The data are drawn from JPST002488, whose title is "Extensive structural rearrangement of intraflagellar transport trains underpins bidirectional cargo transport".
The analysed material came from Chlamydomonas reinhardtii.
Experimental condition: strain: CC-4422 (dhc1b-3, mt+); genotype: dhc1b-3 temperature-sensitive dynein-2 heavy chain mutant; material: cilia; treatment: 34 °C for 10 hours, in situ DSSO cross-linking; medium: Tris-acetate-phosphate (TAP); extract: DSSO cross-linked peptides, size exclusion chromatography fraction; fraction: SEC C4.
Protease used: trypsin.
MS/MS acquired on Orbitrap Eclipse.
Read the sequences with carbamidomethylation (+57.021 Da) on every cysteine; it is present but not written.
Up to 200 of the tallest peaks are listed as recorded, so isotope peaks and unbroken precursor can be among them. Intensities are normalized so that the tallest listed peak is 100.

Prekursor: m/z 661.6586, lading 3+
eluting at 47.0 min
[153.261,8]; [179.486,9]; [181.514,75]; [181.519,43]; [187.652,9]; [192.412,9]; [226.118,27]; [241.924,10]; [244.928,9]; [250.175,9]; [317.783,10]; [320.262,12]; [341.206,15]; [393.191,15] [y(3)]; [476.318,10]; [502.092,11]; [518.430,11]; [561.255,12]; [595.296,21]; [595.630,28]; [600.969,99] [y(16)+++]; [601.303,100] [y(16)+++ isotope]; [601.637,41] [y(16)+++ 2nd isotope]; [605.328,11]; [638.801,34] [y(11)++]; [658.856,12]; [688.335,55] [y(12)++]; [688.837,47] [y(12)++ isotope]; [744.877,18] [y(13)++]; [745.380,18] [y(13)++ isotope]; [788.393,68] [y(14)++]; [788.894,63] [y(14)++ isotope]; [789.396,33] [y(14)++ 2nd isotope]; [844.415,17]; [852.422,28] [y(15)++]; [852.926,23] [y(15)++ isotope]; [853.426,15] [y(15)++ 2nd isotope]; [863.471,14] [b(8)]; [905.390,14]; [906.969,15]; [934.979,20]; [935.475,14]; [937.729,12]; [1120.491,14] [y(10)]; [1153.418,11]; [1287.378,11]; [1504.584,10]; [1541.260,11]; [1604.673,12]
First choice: [Gln->pyro-Glu]-QAPQSLVRPGIDTEDSMR
Confidence: highly likely
Modifications: cyclisation to pyroglutamate on the N-terminus
Precursor mass error: +0.6 ppm
Matched intensity: 57%
Cleavages seen: 8 of 17
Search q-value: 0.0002
Protein match: coproporphyrinogen oxidase (Cpx1, Q9S7V1)
Species: Chlamydomonas reinhardtii
Precursor neutral mass: 1981.954 Da
Order taken from the database: Q1-A2, P9-D15, S16-R18